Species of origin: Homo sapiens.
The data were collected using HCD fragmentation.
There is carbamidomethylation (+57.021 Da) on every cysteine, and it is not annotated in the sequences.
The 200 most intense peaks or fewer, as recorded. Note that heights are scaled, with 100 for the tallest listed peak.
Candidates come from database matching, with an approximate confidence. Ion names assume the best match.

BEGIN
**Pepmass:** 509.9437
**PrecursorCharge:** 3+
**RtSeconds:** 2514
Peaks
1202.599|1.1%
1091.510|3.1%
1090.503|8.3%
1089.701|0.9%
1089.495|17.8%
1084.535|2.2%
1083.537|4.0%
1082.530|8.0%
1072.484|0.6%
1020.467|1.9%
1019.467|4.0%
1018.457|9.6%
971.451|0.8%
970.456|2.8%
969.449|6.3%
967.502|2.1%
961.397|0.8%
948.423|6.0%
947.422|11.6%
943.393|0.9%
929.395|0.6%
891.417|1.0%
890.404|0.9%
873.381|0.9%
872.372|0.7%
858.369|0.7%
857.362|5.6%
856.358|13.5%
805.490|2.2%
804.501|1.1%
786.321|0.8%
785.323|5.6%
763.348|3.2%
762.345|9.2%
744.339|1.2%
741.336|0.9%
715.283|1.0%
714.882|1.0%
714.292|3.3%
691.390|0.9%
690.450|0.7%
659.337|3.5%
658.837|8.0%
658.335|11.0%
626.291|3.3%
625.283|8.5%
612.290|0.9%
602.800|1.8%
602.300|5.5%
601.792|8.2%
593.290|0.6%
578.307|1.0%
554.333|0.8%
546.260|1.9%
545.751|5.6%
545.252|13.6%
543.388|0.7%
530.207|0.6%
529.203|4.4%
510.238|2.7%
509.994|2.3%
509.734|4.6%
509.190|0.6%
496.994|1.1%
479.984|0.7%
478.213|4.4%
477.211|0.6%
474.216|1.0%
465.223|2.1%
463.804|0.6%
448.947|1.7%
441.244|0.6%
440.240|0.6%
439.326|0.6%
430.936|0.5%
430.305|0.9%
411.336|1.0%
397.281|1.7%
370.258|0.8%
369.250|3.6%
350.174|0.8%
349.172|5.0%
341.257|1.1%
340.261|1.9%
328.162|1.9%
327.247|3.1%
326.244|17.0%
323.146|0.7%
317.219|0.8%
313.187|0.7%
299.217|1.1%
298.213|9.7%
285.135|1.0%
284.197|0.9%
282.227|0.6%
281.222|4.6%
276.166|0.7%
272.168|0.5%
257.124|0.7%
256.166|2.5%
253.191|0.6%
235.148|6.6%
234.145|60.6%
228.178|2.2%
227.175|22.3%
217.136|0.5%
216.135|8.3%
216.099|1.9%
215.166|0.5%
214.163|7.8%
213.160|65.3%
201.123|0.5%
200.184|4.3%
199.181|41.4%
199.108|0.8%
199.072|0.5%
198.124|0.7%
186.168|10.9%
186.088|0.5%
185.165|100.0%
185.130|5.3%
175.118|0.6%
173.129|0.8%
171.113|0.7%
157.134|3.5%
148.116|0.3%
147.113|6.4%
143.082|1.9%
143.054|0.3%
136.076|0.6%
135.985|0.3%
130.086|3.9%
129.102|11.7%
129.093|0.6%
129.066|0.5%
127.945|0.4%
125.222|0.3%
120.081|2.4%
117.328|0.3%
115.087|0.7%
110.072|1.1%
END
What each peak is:
  147.113 y1
  234.145 y2
  349.172 y3
  478.213 y4
  625.283 y5
  762.345 y6
  890.404 y7
  947.422 y8
  474.216 y8(2+)
  1018.457 y9
  1089.495 y10
  545.252 y10(2+)
  601.792 y11(2+)
  658.335 y12(2+)
  714.882 y13(2+)
  213.160 b2
  326.244 b3
  439.326 b4
  129.102 y1-H2O
  130.086 y1-NH3
  216.135 y2-H2O
  744.339 y6-H2O
  873.381 y7-NH3
  185.165 a2
  411.336 a4
  115.087 int(AA-CO)
  129.066 int(AG)
  143.082 int(AA)
  157.134 int(IA-CO)
  185.130 int(IA)
  186.088 int(GQ)
  199.181 int(LL-CO)
  227.175 int(LL)
  256.166 int(IAA)
  257.124 int(AGQ)
  285.135 int(HF)
  298.213 int(LIA)
  313.187 int(IAAG)
  323.146 int(GQH)
  328.162 int(AAGQ)
  340.261 int(LLI)
  369.250 int(LIAA)
  529.203 int(HFED)
  110.072 imm. H
  120.081 imm. F
  148.116 y1 iso1
  186.168 a2 iso1
  200.184 int(LL-CO) iso1
  214.163 b2 iso1
  215.166 b2 iso2
  217.136 y2-H2O iso1
  228.178 int(LL) iso1
  235.148 y2 iso1
  299.217 int(LIA) iso1
  327.247 b3 iso1
  350.174 y3 iso1
  530.207 int(HFED) iso1
  545.751 y10(2+) iso1
  626.291 y5 iso1
  658.837 y12(2+) iso1
  659.337 y12(2+) iso2
  763.348 y6 iso1
  948.423 y8 iso1
  1019.467 y9 iso1
  1020.467 y9 iso2
  1090.503 y10 iso1
  1091.510 y10 iso2
Shortlist:
#1 VLLIAAGQHFEDSK - 99%
Modified residues: none
Precursor mass error: -0.0 ppm
Intensity explained: 82%
Cleavages seen: 13 of 13
Organism: Homo sapiens
Precursor neutral mass: 1526.809 Da